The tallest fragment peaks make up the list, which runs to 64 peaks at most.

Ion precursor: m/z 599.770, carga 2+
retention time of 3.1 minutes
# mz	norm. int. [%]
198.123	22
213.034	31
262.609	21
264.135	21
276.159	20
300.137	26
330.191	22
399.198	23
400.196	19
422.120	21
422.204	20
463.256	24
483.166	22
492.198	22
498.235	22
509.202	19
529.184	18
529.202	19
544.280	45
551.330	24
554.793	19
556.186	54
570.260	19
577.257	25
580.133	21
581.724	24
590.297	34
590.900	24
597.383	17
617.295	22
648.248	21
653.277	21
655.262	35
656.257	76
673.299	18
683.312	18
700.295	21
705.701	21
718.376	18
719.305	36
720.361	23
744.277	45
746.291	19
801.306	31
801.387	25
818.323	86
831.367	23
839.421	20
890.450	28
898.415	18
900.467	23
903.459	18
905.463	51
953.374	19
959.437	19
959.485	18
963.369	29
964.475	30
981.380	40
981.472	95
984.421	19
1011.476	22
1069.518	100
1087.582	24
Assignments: 544.280 [y4+], 981.472 [y8+], 556.186 [b4+], 655.262 [b5+ +V], 818.323 [b6+ +Y], 981.380 [b7+ +Y], 801.306 [b6-NH3+], 963.369 [b7-H2O+], 400.196 [HVY internal]
Peptide: (+57.02)-C(+57.02)SNHVYYAK 0.80; alternatively C(+57.02)SNH(+57.02)VYYAK 0.05
Protein match: Acrosin-binding protein (Acrbp, Q3V140)
Species: Mus musculus

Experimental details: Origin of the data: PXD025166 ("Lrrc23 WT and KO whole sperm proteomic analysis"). Organism: Mus musculus. The sample: material: sperm; genotype: wild type; extract: urea lysate, trypsin digest. Protein cleavage by trypsin. Instrument | timsTOF Pro.